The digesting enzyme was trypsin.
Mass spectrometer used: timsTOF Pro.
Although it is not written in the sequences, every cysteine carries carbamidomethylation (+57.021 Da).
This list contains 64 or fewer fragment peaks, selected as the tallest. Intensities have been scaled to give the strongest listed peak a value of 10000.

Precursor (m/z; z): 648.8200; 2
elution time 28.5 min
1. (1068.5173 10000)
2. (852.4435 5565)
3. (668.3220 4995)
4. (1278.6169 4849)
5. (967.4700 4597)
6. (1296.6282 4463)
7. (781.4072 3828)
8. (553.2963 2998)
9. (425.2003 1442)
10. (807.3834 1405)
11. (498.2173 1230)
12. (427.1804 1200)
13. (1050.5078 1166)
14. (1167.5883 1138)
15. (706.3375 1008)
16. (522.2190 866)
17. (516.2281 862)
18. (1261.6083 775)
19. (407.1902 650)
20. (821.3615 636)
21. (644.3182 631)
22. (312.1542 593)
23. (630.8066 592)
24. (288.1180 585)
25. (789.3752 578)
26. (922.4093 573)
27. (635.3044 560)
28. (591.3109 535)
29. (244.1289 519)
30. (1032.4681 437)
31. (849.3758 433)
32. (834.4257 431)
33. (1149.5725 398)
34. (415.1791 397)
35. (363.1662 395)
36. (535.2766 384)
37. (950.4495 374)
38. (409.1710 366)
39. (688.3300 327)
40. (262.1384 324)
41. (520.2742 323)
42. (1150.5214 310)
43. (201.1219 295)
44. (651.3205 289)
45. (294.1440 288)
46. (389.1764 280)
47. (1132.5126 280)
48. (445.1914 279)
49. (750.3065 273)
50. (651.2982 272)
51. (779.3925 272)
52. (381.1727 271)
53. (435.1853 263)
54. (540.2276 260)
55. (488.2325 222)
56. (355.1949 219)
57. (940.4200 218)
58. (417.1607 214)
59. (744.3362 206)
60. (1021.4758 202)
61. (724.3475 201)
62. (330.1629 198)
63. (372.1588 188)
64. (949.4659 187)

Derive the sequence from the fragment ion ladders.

From precursor m/z 648.8200 and charge 2+, the neutral mass comes to 1295.625 Da.

y fragments, read from the C-terminus, starting with one water and one proton (19.018):
y2 262.1384: +243.1206 = a gap, perhaps D + K, or G + W, or R + S
y3 425.2003: +163.0619 = Y
y4 553.2963: +128.0960 = K
y5 668.3220: +115.0257 = D
y6 781.4072: +113.0852 = L/I
y7 852.4435: +71.0363 = A
y8 967.4700: +115.0265 = D
y9 1068.5173: +101.0473 = T
y10 1167.5883: +99.0710 = V
Delta mass, final y ion to intact peptide (MH+): 129.04 = E

b ions: N-terminus first, starting mass one proton (1.007):
b 330.1629: +329.1556 = an unread stretch
b 445.1914: +115.0285 = D
b 516.2281: +71.0367 = A
b 744.3362: +228.1081 = a gap, perhaps D + L/I, or E + V, or M + P
b 1150.5214: +406.1852 = an unread stretch
Spacing between the final b ion and MH+ minus water: 128.10 = K

The complement of y 262.1384 lies 115.02 from b 1150.5214: D

Peptide matched to the spectrum: EVTDAIDKYDK, computed mass 1295.625 Da. The masses do not tell L from I, so that choice is not read from the ladders.

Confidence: 0.99
Explained peaks:
* 201.1219 = a2
* 244.1289 = y2-H2O
* 262.1384 = y2
* 288.1180 = TDA internal
* 312.1542 = b3-H2O
* 330.1629 = b3
* 407.1902 = y3-H2O
* 415.1791 = DAID internal
* 425.2003 = y3
* 427.1804 = b4-H2O
* 445.1914 = b4
* 488.2325 = a5
* 498.2173 = b5-H2O
* 516.2281 = b5
* 520.2742 = IDKY internal
* 522.2190 = DKYD internal
* 553.2963 = y4
* 651.2982 = y5-NH3
* 668.3220 = y5
* 744.3362 = b7
* 781.4072 = y6
* 834.4257 = y7-H2O
* 852.4435 = y7
* 949.4659 = y8-H2O
* 950.4495 = y8-NH3
* 967.4700 = y8
* 1050.5078 = y9-H2O
* 1068.5173 = y9
* 1132.5126 = b10-H2O
* 1149.5725 = y10-H2O
* 1150.5214 = b10
* 1167.5883 = y10
* 1296.6282 = precursor